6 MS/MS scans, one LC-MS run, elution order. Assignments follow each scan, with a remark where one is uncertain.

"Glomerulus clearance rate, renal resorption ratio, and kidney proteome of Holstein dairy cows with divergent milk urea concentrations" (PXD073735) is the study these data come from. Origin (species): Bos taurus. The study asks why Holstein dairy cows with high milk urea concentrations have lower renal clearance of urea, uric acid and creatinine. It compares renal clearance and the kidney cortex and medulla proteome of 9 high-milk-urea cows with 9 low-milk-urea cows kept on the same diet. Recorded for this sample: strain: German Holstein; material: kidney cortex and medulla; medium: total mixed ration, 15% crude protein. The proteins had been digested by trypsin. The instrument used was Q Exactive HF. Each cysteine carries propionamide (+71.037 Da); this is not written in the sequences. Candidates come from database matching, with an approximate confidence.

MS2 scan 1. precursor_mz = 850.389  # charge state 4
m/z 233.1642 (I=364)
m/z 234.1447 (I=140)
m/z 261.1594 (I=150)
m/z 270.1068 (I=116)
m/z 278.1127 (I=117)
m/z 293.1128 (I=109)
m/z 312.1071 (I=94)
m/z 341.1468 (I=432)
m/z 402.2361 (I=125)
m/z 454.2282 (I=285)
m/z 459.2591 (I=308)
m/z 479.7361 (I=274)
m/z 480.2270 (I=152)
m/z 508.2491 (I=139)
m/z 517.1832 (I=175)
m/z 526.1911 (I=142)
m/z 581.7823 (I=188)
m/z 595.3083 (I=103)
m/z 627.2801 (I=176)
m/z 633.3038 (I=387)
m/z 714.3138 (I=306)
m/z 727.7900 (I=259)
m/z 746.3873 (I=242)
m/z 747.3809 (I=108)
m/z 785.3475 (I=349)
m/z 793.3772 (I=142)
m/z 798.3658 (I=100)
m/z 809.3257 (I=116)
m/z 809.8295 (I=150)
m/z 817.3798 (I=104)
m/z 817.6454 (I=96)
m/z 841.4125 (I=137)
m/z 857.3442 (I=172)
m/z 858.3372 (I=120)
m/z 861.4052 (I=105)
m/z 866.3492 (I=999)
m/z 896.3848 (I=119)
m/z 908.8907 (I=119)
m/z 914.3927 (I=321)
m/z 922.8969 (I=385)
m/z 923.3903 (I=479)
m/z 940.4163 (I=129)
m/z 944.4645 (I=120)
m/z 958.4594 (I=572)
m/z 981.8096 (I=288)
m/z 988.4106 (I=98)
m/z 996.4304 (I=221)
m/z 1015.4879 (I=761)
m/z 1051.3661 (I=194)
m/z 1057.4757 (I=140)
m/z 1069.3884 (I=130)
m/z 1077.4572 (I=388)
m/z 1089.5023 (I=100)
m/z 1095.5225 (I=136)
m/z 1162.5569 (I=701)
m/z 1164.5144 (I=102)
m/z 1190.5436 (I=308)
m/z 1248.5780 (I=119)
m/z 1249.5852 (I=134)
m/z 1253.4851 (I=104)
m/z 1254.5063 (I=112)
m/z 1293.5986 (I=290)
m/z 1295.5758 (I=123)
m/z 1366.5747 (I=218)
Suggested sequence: LFPAGLDQTDMHGDSEYNIMFGPDICGPGTK picked at isotope +1
Reliability: probable
Explained intensity: 36% | Observed mass: 3397.527 Da (M+1 peak)
Labelled peaks:
m/z 233.1642 (I=364) "a2+"
m/z 234.1447 (I=140) "?"
m/z 261.1594 (I=150) "b2+"
m/z 270.1068 (I=116) "int. GPD"
m/z 278.1127 (I=117) "?"
m/z 293.1128 (I=109) "?"
m/z 312.1071 (I=94) "?"
m/z 341.1468 (I=432) "?"
m/z 402.2361 (I=125) "y4+"
m/z 454.2282 (I=285) "int. PAGLD"
m/z 459.2591 (I=308) "y5+"
m/z 479.7361 (I=274) "y9++"
m/z 480.2270 (I=152) "?"
m/z 508.2491 (I=139) "y10++"
m/z 517.1832 (I=175) "?"
m/z 526.1911 (I=142) "?"
m/z 581.7823 (I=188) "y11++"
m/z 595.3083 (I=103) "?"
m/z 627.2801 (I=176) "?"
m/z 633.3038 (I=387) "y6+"
m/z 714.3138 (I=306) "?"
m/z 727.7900 (I=259) "?"
m/z 746.3873 (I=242) "y7+"
m/z 747.3809 (I=108) "?"
m/z 785.3475 (I=349) "?"
m/z 793.3772 (I=142) "?"
m/z 798.3658 (I=100) "?"
m/z 809.3257 (I=116) "?"
m/z 809.8295 (I=150) "?"
m/z 817.3798 (I=104) "?"
m/z 817.6454 (I=96) "?"
m/z 841.4125 (I=137) "?"
m/z 857.3442 (I=172) "?"
m/z 858.3372 (I=120) "?"
m/z 861.4052 (I=105) "y8+"
m/z 866.3492 (I=999) "?"
m/z 896.3848 (I=119) "?"
m/z 908.8907 (I=119) "?"
m/z 914.3927 (I=321) "?"
m/z 922.8969 (I=385) "?"
m/z 923.3903 (I=479) "?"
m/z 940.4163 (I=129) "?"
m/z 944.4645 (I=120) "?"
m/z 958.4594 (I=572) "y9+"
m/z 981.8096 (I=288) "?"
m/z 988.4106 (I=98) "?"
m/z 996.4304 (I=221) "b18++"
m/z 1015.4879 (I=761) "y10+"
m/z 1051.3661 (I=194) "?"
m/z 1057.4757 (I=140) "?"
m/z 1069.3884 (I=130) "?"
m/z 1077.4572 (I=388) "?"
m/z 1089.5023 (I=100) "?"
m/z 1095.5225 (I=136) "?"
m/z 1162.5569 (I=701) "y11+"
m/z 1164.5144 (I=102) "?"
m/z 1190.5436 (I=308) "?"
m/z 1248.5780 (I=119) "?"
m/z 1249.5852 (I=134) "?"
m/z 1253.4851 (I=104) "?"
m/z 1254.5063 (I=112) "?"
m/z 1293.5986 (I=290) "y12+"
m/z 1295.5758 (I=123) "?"
m/z 1366.5747 (I=218) "?"

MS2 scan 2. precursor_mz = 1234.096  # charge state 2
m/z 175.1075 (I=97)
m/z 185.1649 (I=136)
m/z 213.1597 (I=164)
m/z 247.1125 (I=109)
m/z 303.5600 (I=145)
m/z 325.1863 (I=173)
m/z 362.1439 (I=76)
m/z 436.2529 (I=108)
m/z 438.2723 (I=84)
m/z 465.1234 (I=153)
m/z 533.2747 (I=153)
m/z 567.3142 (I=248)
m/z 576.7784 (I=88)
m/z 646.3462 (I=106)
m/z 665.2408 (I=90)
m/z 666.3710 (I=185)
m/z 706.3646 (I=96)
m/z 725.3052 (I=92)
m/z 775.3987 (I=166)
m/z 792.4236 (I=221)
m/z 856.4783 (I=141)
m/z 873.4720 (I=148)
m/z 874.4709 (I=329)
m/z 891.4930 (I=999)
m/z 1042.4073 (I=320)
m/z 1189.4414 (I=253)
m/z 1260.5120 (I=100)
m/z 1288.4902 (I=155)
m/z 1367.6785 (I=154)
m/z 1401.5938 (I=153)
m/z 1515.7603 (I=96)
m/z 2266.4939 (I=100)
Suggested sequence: GPAPLNLEVPSYEFTSDDM[Oxidation]VIVG picked at isotope +1
Reliability: possible
Observed mass: 2466.177 Da (M+1 peak)
Labelled peaks:
m/z 175.1075 (I=97) "y2+"
m/z 185.1649 (I=136) "int. VI-CO"
m/z 213.1597 (I=164) "int. VI"
m/z 247.1125 (I=109) "int. M[Oxidation]V"
m/z 303.5600 (I=145) "?"
m/z 325.1863 (I=173) "int. PLN"
m/z 362.1439 (I=76) "?"
m/z 436.2529 (I=108) "b5+"
m/z 438.2723 (I=84) "int. PLNL"
m/z 465.1234 (I=153) "?"
m/z 533.2747 (I=153) "b6-NH3+"
m/z 567.3142 (I=248) "int. PLNLE"
m/z 576.7784 (I=88) "?"
m/z 646.3462 (I=106) "?"
m/z 665.2408 (I=90) "?"
m/z 666.3710 (I=185) "?"
m/z 706.3646 (I=96) "?"
m/z 725.3052 (I=92) "?"
m/z 775.3987 (I=166) "b8-NH3+"
m/z 792.4236 (I=221) "b8+"
m/z 856.4783 (I=141) "?"
m/z 873.4720 (I=148) "?"
m/z 874.4709 (I=329) "b9-NH3+"
m/z 891.4930 (I=999) "b9+"
m/z 1042.4073 (I=320) "?"
m/z 1189.4414 (I=253) "?"
m/z 1260.5120 (I=100) "?"
m/z 1288.4902 (I=155) "?"
m/z 1367.6785 (I=154) "b13+"
m/z 1401.5938 (I=153) "?"
m/z 1515.7603 (I=96) "?"
m/z 2266.4939 (I=100) "?"

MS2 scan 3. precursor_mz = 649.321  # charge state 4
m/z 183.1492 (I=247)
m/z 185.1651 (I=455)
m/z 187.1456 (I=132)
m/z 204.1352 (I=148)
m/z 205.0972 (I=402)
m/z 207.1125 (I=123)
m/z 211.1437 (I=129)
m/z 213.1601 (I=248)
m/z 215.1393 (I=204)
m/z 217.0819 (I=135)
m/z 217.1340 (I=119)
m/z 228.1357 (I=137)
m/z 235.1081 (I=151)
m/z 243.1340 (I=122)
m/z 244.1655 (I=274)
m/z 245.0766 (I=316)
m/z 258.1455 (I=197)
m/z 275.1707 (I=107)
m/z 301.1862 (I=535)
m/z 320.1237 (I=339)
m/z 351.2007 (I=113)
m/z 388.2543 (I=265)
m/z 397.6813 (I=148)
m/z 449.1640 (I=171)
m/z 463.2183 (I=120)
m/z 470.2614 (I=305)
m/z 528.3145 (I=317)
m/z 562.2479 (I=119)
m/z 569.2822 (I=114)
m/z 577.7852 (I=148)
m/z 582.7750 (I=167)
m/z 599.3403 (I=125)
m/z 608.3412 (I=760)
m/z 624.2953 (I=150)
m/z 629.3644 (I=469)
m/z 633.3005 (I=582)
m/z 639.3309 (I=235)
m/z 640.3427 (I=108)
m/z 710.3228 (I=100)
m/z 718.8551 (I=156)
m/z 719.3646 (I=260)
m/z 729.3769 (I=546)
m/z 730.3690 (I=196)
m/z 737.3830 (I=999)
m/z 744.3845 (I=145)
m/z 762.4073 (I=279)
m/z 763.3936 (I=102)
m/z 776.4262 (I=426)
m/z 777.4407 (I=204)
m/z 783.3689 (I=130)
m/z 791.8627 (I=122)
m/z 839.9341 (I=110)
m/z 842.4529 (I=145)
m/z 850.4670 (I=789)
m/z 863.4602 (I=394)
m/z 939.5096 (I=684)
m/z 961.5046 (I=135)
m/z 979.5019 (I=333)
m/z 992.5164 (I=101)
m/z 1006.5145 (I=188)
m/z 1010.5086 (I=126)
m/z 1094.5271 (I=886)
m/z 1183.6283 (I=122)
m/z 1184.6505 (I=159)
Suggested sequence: TPGTWNHITEQIGM[Oxidation]FSFTGLNPK picked at isotope +2
Reliability: probable
Explained intensity: 21% | Observed mass: 2593.255 Da (M+2 peak)
Labelled peaks:
m/z 183.1492 (I=247) "?"
m/z 185.1651 (I=455) "?"
m/z 187.1456 (I=132) "?"
m/z 204.1352 (I=148) "?"
m/z 205.0972 (I=402) "?"
m/z 207.1125 (I=123) "?"
m/z 211.1437 (I=129) "?"
m/z 213.1601 (I=248) "?"
m/z 215.1393 (I=204) "?"
m/z 217.0819 (I=135) "?"
m/z 217.1340 (I=119) "?"
m/z 228.1357 (I=137) "a3+"
m/z 235.1081 (I=151) "?"
m/z 243.1340 (I=122) "?"
m/z 244.1655 (I=274) "y2+"
m/z 245.0766 (I=316) "?"
m/z 258.1455 (I=197) "?"
m/z 275.1707 (I=107) "?"
m/z 301.1862 (I=535) "?"
m/z 320.1237 (I=339) "?"
m/z 351.2007 (I=113) "?"
m/z 388.2543 (I=265) "?"
m/z 397.6813 (I=148) "b7++"
m/z 449.1640 (I=171) "?"
m/z 463.2183 (I=120) "?"
m/z 470.2614 (I=305) "?"
m/z 528.3145 (I=317) "y5+"
m/z 562.2479 (I=119) "?"
m/z 569.2822 (I=114) "?"
m/z 577.7852 (I=148) "?"
m/z 582.7750 (I=167) "?"
m/z 599.3403 (I=125) "?"
m/z 608.3412 (I=760) "?"
m/z 624.2953 (I=150) "b11-H2O++"
m/z 629.3644 (I=469) "y6+"
m/z 633.3005 (I=582) "b11++"
m/z 639.3309 (I=235) "?"
m/z 640.3427 (I=108) "?"
m/z 710.3228 (I=100) "?"
m/z 718.8551 (I=156) "?"
m/z 719.3646 (I=260) "y13-H2O++"
m/z 729.3769 (I=546) "?"
m/z 730.3690 (I=196) "?"
m/z 737.3830 (I=999) "?"
m/z 744.3845 (I=145) "?"
m/z 762.4073 (I=279) "?"
m/z 763.3936 (I=102) "?"
m/z 776.4262 (I=426) "y7+"
m/z 777.4407 (I=204) "?"
m/z 783.3689 (I=130) "b14-NH3++"
m/z 791.8627 (I=122) "b14++"
m/z 839.9341 (I=110) "?"
m/z 842.4529 (I=145) "?"
m/z 850.4670 (I=789) "?"
m/z 863.4602 (I=394) "y8+"
m/z 939.5096 (I=684) "?"
m/z 961.5046 (I=135) "?"
m/z 979.5019 (I=333) "?"
m/z 992.5164 (I=101) "y9-H2O+"
m/z 1006.5145 (I=188) "?"
m/z 1010.5086 (I=126) "?"
m/z 1094.5271 (I=886) "?"
m/z 1183.6283 (I=122) "?"
m/z 1184.6505 (I=159) "?"

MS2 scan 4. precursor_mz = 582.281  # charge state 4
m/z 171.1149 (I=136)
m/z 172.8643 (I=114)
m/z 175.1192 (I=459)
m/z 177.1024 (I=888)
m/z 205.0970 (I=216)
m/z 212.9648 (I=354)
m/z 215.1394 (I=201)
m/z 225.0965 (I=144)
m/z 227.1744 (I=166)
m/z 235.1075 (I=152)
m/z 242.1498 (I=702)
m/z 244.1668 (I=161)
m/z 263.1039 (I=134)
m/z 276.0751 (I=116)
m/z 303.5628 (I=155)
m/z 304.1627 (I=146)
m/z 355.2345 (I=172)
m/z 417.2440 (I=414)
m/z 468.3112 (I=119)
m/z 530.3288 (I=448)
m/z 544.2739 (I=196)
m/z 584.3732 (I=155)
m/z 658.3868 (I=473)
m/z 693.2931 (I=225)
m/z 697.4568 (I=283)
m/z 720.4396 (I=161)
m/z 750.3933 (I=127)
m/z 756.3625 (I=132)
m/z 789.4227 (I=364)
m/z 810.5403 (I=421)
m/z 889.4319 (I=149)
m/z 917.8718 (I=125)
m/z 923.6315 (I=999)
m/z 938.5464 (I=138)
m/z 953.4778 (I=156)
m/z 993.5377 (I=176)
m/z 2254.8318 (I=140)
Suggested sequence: GFFDPNTHENLTYMQLLER picked at isotope +1
Reliability: probable
Explained intensity: 39% | Observed mass: 2325.095 Da (M+1 peak)
Labelled peaks:
m/z 171.1149 (I=136) "?"
m/z 172.8643 (I=114) "?"
m/z 175.1192 (I=459) "y1+"
m/z 177.1024 (I=888) "a2+"
m/z 205.0970 (I=216) "b2+"
m/z 212.9648 (I=354) "?"
m/z 215.1394 (I=201) "?"
m/z 225.0965 (I=144) "?"
m/z 227.1744 (I=166) "?"
m/z 235.1075 (I=152) "?"
m/z 242.1498 (I=702) "?"
m/z 244.1668 (I=161) "?"
m/z 263.1039 (I=134) "?"
m/z 276.0751 (I=116) "?"
m/z 303.5628 (I=155) "?"
m/z 304.1627 (I=146) "y2+"
m/z 355.2345 (I=172) "int. QLL"
m/z 417.2440 (I=414) "y3+"
m/z 468.3112 (I=119) "?"
m/z 530.3288 (I=448) "y4+"
m/z 544.2739 (I=196) "?"
m/z 584.3732 (I=155) "?"
m/z 658.3868 (I=473) "y5+"
m/z 693.2931 (I=225) "int. PNTHEN"
m/z 697.4568 (I=283) "?"
m/z 720.4396 (I=161) "?"
m/z 750.3933 (I=127) "?"
m/z 756.3625 (I=132) "?"
m/z 789.4227 (I=364) "y6+"
m/z 810.5403 (I=421) "?"
m/z 889.4319 (I=149) "?"
m/z 917.8718 (I=125) "?"
m/z 923.6315 (I=999) "?"
m/z 938.5464 (I=138) "?"
m/z 953.4778 (I=156) "?"
m/z 993.5377 (I=176) "?"
m/z 2254.8318 (I=140) "?"

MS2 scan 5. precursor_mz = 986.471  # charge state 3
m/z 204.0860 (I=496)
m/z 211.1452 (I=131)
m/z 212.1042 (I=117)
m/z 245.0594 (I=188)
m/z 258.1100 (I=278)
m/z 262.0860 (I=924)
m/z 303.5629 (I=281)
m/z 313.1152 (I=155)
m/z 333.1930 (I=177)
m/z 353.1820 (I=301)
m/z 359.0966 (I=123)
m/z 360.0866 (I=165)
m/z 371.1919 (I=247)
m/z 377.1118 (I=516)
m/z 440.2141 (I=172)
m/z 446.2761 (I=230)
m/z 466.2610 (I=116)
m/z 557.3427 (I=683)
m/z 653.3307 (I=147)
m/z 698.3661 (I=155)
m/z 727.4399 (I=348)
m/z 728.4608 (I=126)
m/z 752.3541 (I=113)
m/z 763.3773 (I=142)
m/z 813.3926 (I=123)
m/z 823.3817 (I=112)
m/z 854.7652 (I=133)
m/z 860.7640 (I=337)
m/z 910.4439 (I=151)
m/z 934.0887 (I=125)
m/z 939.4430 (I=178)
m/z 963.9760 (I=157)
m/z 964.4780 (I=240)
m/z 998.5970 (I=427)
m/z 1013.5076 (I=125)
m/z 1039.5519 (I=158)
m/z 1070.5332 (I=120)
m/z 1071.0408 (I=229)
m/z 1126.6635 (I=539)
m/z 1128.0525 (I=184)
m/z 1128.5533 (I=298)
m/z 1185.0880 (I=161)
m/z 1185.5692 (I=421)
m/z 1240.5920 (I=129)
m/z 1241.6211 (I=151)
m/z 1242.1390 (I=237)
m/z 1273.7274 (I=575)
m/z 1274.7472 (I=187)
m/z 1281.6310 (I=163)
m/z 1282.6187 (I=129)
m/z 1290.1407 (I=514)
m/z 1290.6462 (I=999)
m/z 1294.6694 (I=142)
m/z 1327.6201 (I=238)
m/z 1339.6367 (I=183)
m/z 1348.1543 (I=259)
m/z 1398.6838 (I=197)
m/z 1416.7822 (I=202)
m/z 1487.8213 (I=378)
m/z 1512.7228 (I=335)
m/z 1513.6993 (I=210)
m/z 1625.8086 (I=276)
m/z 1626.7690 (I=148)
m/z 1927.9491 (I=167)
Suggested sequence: NM[Oxidation]DPLNDNVTSLLNASSDKFMADLWK picked at isotope +2
Reliability: probable
Explained intensity: 46% | Observed mass: 2956.391 Da (M+2 peak)
Labelled peaks:
m/z 204.0860 (I=496) "?"
m/z 211.1452 (I=131) "?"
m/z 212.1042 (I=117) "?"
m/z 245.0594 (I=188) "b2-NH3+"
m/z 258.1100 (I=278) "?"
m/z 262.0860 (I=924) "b2+"
m/z 303.5629 (I=281) "?"
m/z 313.1152 (I=155) "b3-CH4SO+"
m/z 333.1930 (I=177) "y2+"
m/z 353.1820 (I=301) "?"
m/z 359.0966 (I=123) "b3-H2O+"
m/z 360.0866 (I=165) "b3-NH3+"
m/z 371.1919 (I=247) "?"
m/z 377.1118 (I=516) "b3+"
m/z 440.2141 (I=172) "int. DPLN"
m/z 446.2761 (I=230) "y3+"
m/z 466.2610 (I=116) "?"
m/z 557.3427 (I=683) "?"
m/z 653.3307 (I=147) "?"
m/z 698.3661 (I=155) "?"
m/z 727.4399 (I=348) "?"
m/z 728.4608 (I=126) "?"
m/z 752.3541 (I=113) "?"
m/z 763.3773 (I=142) "y6+"
m/z 813.3926 (I=123) "y14++"
m/z 823.3817 (I=112) "?"
m/z 854.7652 (I=133) "?"
m/z 860.7640 (I=337) "?"
m/z 910.4439 (I=151) "y7+"
m/z 934.0887 (I=125) "?"
m/z 939.4430 (I=178) "?"
m/z 963.9760 (I=157) "y17++"
m/z 964.4780 (I=240) "y17++ iso1"
m/z 998.5970 (I=427) "?"
m/z 1013.5076 (I=125) "y18++"
m/z 1039.5519 (I=158) "?"
m/z 1070.5332 (I=120) "y19++"
m/z 1071.0408 (I=229) "y19++ iso1"
m/z 1126.6635 (I=539) "?"
m/z 1128.0525 (I=184) "y20++"
m/z 1128.5533 (I=298) "y20++ iso1"
m/z 1185.0880 (I=161) "y21++"
m/z 1185.5692 (I=421) "?"
m/z 1240.5920 (I=129) "y10+"
m/z 1241.6211 (I=151) "y22++"
m/z 1242.1390 (I=237) "?"
m/z 1273.7274 (I=575) "?"
m/z 1274.7472 (I=187) "?"
m/z 1281.6310 (I=163) "y23-NH3++"
m/z 1282.6187 (I=129) "?"
m/z 1290.1407 (I=514) "y23++"
m/z 1290.6462 (I=999) "y23++ iso1"
m/z 1294.6694 (I=142) "?"
m/z 1327.6201 (I=238) "y11+"
m/z 1339.6367 (I=183) "?"
m/z 1348.1543 (I=259) "?"
m/z 1398.6838 (I=197) "y12+"
m/z 1416.7822 (I=202) "?"
m/z 1487.8213 (I=378) "?"
m/z 1512.7228 (I=335) "y13+"
m/z 1513.6993 (I=210) "?"
m/z 1625.8086 (I=276) "y14+"
m/z 1626.7690 (I=148) "?"
m/z 1927.9491 (I=167) "?"

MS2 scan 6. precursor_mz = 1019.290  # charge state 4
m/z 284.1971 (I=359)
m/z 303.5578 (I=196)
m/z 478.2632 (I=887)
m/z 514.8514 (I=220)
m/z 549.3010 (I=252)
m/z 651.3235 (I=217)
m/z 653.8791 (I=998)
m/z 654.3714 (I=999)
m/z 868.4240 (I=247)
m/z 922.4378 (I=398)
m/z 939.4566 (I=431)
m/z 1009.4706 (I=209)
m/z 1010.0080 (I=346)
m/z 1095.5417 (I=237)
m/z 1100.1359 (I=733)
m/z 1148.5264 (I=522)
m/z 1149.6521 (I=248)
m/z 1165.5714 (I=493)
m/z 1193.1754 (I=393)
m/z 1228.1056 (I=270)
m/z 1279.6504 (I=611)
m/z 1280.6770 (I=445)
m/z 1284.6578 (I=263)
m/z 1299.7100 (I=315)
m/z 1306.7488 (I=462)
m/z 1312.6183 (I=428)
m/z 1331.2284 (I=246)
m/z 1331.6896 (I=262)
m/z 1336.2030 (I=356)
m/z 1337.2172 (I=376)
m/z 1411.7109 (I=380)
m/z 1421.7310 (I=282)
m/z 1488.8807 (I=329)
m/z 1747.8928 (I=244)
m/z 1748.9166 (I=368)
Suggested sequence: QFAAIHAEAPEFVEM[Oxidation]SVEQEILVTGIKVVDLLAPYAK picked at isotope +2
Reliability: probable
Explained intensity: 42% | Observed mass: 4073.131 Da (M+2 peak)
Labelled peaks:
m/z 284.1971 (I=359) "?"
m/z 303.5578 (I=196) "?"
m/z 478.2632 (I=887) "y4+"
m/z 514.8514 (I=220) "?"
m/z 549.3010 (I=252) "y5+"
m/z 651.3235 (I=217) "b6-NH3+"
m/z 653.8791 (I=998) "?"
m/z 654.3714 (I=999) "?"
m/z 868.4240 (I=247) "b8+"
m/z 922.4378 (I=398) "b9-NH3+"
m/z 939.4566 (I=431) "b9+"
m/z 1009.4706 (I=209) "?"
m/z 1010.0080 (I=346) "?"
m/z 1095.5417 (I=237) "?"
m/z 1100.1359 (I=733) "y20++"
m/z 1148.5264 (I=522) "b11-NH3+"
m/z 1149.6521 (I=248) "y21++"
m/z 1165.5714 (I=493) "b11+"
m/z 1193.1754 (I=393) "y22++"
m/z 1228.1056 (I=270) "?"
m/z 1279.6504 (I=611) "?"
m/z 1280.6770 (I=445) "?"
m/z 1284.6578 (I=263) "?"
m/z 1299.7100 (I=315) "?"
m/z 1306.7488 (I=462) "?"
m/z 1312.6183 (I=428) "b12+"
m/z 1331.2284 (I=246) "y24++"
m/z 1331.6896 (I=262) "?"
m/z 1336.2030 (I=356) "?"
m/z 1337.2172 (I=376) "?"
m/z 1411.7109 (I=380) "b13+"
m/z 1421.7310 (I=282) "?"
m/z 1488.8807 (I=329) "?"
m/z 1747.8928 (I=244) "?"
m/z 1748.9166 (I=368) "?"